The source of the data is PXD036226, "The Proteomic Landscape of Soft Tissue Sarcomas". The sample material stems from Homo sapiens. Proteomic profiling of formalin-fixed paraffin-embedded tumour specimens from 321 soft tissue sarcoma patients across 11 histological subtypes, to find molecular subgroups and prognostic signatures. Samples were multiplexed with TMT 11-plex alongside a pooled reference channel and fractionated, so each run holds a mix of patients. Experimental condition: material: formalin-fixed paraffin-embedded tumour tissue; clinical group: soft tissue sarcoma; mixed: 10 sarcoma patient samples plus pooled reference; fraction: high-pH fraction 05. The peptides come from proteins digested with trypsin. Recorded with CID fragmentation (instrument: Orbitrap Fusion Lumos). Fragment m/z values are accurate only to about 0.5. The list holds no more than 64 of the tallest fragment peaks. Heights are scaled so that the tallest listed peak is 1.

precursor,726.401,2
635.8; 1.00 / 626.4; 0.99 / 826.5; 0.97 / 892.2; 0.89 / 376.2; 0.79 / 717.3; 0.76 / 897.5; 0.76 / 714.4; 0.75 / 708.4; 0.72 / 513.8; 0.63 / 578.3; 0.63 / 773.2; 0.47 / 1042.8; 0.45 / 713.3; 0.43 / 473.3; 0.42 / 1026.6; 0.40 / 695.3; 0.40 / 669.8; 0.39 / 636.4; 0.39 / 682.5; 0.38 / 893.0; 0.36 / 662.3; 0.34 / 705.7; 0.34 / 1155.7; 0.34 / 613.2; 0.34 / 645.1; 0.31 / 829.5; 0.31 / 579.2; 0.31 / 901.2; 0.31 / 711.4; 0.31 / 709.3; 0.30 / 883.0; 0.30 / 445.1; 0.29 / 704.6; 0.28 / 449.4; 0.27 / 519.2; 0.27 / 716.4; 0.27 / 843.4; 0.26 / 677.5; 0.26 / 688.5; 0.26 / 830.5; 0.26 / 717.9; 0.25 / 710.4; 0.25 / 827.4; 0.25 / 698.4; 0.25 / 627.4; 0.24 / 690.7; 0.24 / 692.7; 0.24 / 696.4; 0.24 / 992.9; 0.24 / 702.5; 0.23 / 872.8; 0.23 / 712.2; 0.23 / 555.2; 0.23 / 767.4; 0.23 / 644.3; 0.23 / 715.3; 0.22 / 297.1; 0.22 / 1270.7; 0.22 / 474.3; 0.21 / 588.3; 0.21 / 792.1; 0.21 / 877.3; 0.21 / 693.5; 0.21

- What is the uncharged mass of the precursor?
  It is 1450.787 Da, since (m/z − 1.00728) × 2 gives that value.

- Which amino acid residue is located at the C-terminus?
  That is tyrosine (Y).

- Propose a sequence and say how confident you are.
  (+229.16)-AVLLSLAEEDY (high, 99%)

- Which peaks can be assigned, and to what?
  y2+ = 297.1, y4+ = 555.2, b4+ = 626.4, b4+ iso1 = 627.4, b5+ = 713.3, p-H2O++ = 717.3, b6+ or y7+ = 826.5, b7+ = 897.5, b8+ = 1026.6, b9+ = 1155.7, b10+ = 1270.7

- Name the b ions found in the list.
  b4, b5, b7, b8, b9 and b10.

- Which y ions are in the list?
  y2 and y4.

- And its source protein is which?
  Phosphorylase b kinase gamma catalytic chain, skeletal muscle/heart isoform (PHKG1, Q16816), residues 377 to 387.